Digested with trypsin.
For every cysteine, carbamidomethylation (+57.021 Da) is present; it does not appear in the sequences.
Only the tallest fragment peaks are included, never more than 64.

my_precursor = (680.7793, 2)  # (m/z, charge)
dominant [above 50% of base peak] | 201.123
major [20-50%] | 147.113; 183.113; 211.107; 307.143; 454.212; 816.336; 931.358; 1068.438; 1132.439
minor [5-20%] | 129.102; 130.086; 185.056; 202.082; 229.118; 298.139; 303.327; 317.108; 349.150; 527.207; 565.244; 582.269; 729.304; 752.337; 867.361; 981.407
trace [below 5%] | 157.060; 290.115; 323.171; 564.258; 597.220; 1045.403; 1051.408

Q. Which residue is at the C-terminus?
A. K, lysine.

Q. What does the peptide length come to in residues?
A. 11 residues long.

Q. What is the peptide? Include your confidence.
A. EVSNDSM[+15.9949]QFCK (confidence 0.99)

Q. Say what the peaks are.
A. 147.113 [y1+]; 307.143 [y2+]; 454.212 [y3+]; 582.269 [y4+]; 729.304 [y5+]; 816.336 [y6+]; 931.358 [y7+]; 1045.403 [y8+]; 1132.439 [y9+]; 229.118 [b2+]; 129.102 [y1-H2O+]; 130.086 [y1-NH3+]; 290.115 [y2-NH3+]; 564.258 [y4-H2O+]; 565.244 [y4-NH3+]; 752.337 [y6-CH4SO+]; 867.361 [y7-CH4SO+]; 981.407 [y8-CH4SO+]; 1068.438 [y9-CH4SO+]; 211.107 [b2-H2O+]; 298.139 [b3-H2O+]; 527.207 [b5-H2O+]; 201.123 [a2+]; 202.082 [internal-SN]; 317.108 [internal-SND]

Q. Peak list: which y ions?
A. y1, y2, y3, y4, y5, y6, y7, y8 and y9.

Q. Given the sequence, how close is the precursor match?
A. m/z calculated: 680.7790. Resulting error: +0.4 ppm.